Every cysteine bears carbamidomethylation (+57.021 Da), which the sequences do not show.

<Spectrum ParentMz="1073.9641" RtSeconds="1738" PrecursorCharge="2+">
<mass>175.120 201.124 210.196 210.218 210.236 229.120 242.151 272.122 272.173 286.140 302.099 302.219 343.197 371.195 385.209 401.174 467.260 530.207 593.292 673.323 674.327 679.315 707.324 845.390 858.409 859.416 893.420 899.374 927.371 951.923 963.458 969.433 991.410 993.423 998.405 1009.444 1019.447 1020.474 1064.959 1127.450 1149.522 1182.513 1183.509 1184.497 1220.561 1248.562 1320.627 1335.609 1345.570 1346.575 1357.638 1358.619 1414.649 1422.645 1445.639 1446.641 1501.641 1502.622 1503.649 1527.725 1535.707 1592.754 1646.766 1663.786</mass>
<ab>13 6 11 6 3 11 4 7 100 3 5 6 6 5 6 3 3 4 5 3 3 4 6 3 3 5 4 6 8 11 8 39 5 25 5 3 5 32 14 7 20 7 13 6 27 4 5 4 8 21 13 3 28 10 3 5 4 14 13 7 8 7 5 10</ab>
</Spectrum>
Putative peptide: EDSCQLGHAEGPCLGMVMR [high]
Molecular formula: C85H139N27O30S4 | Calculated monoisotopic mass: 2145.9064 Da | Precursor mass error: +3.4 ppm | Intensity explained: 32% | Bond coverage: 11 of 18 | Precursor neutral mass: 2145.914 Da
Identified fragments:
y9	1020.474
y13	1414.649
y11	1220.561
y10	1149.522
precursor-H2O 2+	1064.959
y1	175.120
y12	1357.638
y17 2+	951.923
y8	963.458
b8	927.371
b10	1127.450
y14	1527.725
a8	899.374
y5	593.292
b9	998.405
y12 2+	679.315
y18 2+	1009.444

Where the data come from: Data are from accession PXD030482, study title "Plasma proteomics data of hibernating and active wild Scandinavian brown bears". Sample organism: Ursus arctos arctos. Conditions of this sample: material: blood plasma (EDTA); extract: 50K MWCO filter permeate. Proteins were subjected to digestion with trypsin. Acquisition: HCD on Q Exactive HF.